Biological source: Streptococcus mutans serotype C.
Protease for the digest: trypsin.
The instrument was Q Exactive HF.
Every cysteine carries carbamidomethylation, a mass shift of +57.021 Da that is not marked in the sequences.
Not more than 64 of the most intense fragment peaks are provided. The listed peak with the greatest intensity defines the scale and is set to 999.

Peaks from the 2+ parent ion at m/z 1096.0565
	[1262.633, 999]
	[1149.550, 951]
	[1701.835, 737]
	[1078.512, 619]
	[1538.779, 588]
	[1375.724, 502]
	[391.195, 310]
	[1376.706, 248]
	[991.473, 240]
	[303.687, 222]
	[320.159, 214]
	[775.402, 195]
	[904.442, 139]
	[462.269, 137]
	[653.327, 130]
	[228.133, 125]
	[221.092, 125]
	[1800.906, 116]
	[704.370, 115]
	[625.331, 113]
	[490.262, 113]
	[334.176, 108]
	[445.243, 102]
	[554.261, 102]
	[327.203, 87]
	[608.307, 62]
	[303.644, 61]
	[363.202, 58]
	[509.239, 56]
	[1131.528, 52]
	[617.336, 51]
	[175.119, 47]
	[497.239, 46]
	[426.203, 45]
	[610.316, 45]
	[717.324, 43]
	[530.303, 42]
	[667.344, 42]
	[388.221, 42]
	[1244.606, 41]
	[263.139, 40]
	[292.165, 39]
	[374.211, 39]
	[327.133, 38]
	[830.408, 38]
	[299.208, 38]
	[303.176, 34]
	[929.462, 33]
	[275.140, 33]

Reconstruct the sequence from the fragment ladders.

The precursor m/z of 1096.0565 at charge 2+ translates to a neutral mass of 2190.098 Da.

y series, read from the C-terminus, starting from water plus a proton (19.018):
y1 175.119: +156.101 = R
y2 303.176: +128.057 = Q
y4 530.303: +227.127 = a gap consistent with A + R, or L/I + N, or Q + V
y5 617.336: +87.033 = S
y6 704.370: +87.034 = S
y7 775.402: +71.032 = A
y8 904.442: +129.040 = E
y9 991.473: +87.031 = S
y10 1078.512: +87.039 = S
y11 1149.550: +71.038 = A
y12 1262.633: +113.083 = L/I
y13 1375.724: +113.091 = L/I
y14 1538.779: +163.055 = Y
y15 1701.835: +163.056 = Y
y16 1800.906: +99.071 = V
MH+ exceeds the last y ion by 390.20, corresponding to an open gap

The b-ion series, read from the N-terminus, with a start of 1.007 (one proton):
b2 221.092: +220.085 = a gap consistent with G + Y
b3 320.159: +99.067 = V
b4 391.195: +71.036 = A
b5 490.262: +99.067 = V
b6 653.327: +163.065 = Y
b8 929.462: +276.135 = a gap consistent with L/I + Y

Result: <gap 220.085>VAVYYLLASSEASS<gap 227.127>QR, incomplete where a mass is shown. L is written for L/I.

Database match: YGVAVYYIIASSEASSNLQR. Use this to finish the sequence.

YG weighs 220.085, for the gap of 220.085.
NL weighs 227.127, for the gap of 227.127.
Calculated mass 2190.096 Da; observed 2190.098 Da.

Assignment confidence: 0.99
Ion assignments:
  175.119 y1
  221.092 b2
  228.133 int. NL
  263.139 int. VY
  292.165 a3
  303.176 y2
  320.159 b3
  327.133 int. YY
  327.203 int. GVAV
  334.176 int. AVY
  363.202 a4
  391.195 b4
  426.203 int. VYY
  462.269 a5
  490.262 b5
  497.239 int. AVYY
  530.303 y4
  617.336 y5
  625.331 a6
  653.327 b6
  704.370 y6
  775.402 y7
  904.442 y8
  929.462 b8
  991.473 y9
  1078.512 y10
  1131.528 y11-H2O
  1149.550 y11
  1244.606 y12-H2O
  1262.633 y12
  1375.724 y13
  1538.779 y14
  1701.835 y15
  1800.906 y16